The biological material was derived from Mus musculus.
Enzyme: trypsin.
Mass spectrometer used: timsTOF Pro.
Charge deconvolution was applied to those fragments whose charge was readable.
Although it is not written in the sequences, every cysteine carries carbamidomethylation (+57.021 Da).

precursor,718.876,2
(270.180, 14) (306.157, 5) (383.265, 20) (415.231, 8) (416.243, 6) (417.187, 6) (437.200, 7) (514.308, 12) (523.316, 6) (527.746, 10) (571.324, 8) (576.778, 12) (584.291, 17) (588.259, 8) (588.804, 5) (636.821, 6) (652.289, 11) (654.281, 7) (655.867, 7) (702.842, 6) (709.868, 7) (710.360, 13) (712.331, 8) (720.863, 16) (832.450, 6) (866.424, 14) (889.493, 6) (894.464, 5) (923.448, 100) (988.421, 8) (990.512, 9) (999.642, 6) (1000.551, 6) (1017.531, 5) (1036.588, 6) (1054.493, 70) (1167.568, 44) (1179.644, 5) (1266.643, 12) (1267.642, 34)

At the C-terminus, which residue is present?
Residue: arginine (R).

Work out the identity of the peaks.
306.157  y2 +MR
437.200  y3 +M
652.289  y5 +NT
866.424  y6 +K[hydroxyisobutyryl]
923.448  y7 +G
1054.493  y8 +M
527.746  y8 2+
1167.568  y9 +L
584.291  y9 2+
1266.643  y10 +V
270.180  b3 +AVV
383.265  b4 +L
514.308  b5 +M
571.324  b6 +G
1000.551  b9 +K[hydroxyisobutyryl]NT
709.868  parent-H2O 2+
710.360  parent-NH3 2+

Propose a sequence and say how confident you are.
AVVLMGK[hydroxyisobutyryl]NTMMR - 85%